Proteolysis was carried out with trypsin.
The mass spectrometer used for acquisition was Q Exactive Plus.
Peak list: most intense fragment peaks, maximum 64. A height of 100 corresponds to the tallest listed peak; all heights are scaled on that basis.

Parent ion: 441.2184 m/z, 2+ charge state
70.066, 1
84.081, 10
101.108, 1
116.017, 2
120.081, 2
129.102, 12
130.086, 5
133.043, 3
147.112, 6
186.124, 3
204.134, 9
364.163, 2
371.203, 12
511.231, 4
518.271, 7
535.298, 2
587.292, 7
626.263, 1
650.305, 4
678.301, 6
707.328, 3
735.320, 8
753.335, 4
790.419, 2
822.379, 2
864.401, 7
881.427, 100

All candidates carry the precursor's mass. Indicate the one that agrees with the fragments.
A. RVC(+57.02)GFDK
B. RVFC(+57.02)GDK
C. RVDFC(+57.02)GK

Choice C (RVDFC(+57.02)GK).

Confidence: 0.99
Peak labels:
147.112 → y1
204.134 → y2
364.163 → y3
511.231 → y4
626.263 → y5
371.203 → b3
518.271 → b4
678.301 → b5
735.320 → b6
129.102 → y1-H2O
130.086 → y1-NH3
186.124 → y2-H2O
650.305 → a5
707.328 → a6
881.427 → precursor
84.081 → immonium K-NH3
101.108 → immonium K
120.081 → immonium F
133.043 → immonium C(cam)